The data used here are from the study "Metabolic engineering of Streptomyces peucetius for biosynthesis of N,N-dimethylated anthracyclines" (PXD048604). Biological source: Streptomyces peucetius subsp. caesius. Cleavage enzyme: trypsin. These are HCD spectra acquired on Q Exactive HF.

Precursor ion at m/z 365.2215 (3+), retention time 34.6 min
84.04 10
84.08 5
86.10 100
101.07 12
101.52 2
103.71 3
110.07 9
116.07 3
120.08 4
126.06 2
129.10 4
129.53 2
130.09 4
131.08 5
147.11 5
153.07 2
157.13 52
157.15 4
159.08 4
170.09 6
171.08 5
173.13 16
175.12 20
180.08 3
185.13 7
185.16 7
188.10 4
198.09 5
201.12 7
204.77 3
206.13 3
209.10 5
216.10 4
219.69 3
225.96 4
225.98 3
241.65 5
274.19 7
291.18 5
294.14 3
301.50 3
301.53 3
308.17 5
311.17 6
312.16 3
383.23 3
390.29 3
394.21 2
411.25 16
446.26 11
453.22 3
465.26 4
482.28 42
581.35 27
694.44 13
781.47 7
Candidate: ALQSLVAHVR [firm]
Molecular formula: C48H84N16O13 | Calculated monoisotopic mass: 1092.6404 Da | Mass error: +2.1 ppm | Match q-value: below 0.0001 | From protein: DUF5063 domain-containing protein (OGH68_19845, A0ABY6I9V6) | Position in protein: 166-175 | Organism: Streptomyces peucetius | Measured neutral mass: 1092.643 Da | Order not shown by the fragments: A1-L2
Labelled peaks:
84.04: immonium Q-NH3
86.10: immonium L/I
101.07: immonium Q
110.07: immonium H
157.13: a2
173.13: int SL-CO
175.12: y1
185.13: b2
188.10: int QS-CO
198.09: int QS-H2O
201.12: int SL
206.13: y3++
209.10: int AH
216.10: int QS
241.65: y4++
274.19: y2
291.18: y5++
308.17: int VAH
411.25: y3
446.26: y8-H2O++
465.26: y4-NH3
482.28: y4
581.35: y5
694.44: y6
781.47: y7